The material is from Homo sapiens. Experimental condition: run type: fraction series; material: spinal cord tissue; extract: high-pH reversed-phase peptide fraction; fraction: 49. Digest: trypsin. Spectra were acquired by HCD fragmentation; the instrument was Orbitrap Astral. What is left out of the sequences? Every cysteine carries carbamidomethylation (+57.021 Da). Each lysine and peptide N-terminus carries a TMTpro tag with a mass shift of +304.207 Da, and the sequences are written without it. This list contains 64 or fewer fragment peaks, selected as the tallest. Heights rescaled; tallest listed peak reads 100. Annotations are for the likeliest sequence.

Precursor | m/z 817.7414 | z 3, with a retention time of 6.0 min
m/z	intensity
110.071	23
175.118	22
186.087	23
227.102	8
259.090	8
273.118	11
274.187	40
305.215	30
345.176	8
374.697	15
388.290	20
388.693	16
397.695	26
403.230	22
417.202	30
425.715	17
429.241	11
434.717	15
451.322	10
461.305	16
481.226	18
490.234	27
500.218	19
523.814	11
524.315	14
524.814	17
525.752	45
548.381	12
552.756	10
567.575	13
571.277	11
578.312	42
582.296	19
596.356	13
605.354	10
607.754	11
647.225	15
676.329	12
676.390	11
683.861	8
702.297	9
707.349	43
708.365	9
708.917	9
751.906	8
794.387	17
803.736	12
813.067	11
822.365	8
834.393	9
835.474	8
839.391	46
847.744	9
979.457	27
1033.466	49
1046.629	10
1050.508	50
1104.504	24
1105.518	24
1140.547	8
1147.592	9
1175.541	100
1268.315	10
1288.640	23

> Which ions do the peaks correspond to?
m/z 175.118: y1 +R
m/z 274.187: y2 +V
m/z 403.230: y3 +E
m/z 676.329: y6 +ASD
m/z 839.391: y7 +Y
m/z 1033.466: y9 +GH
m/z 1104.504: y10 +A
m/z 552.756: y10^2
m/z 1175.541: y11 +A
m/z 1288.640: y12 +L
m/z 578.312: b3 +SAD
m/z 707.349: b4 +E
m/z 794.387: b5 +S
m/z 979.457: b7 +GQ
m/z 1050.508: b8 +A
m/z 822.365: y7-17
m/z 186.087: internal GQ
m/z 273.118: internal SGQ
m/z 110.071: imm H
m/z 305.215: intact tag

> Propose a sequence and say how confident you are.
SADESGQALLAAGHYASDEVR
Conf.: confident, 99%

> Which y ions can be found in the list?
y1, y2, y3, y6, y7, y9, y10, y11 and y12.

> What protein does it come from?
Spectrin alpha chain, non-erythrocytic 1 (SPTAN1, Q13813), residues 419 to 439.

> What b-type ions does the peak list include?
b3, b4, b5, b7 and b8.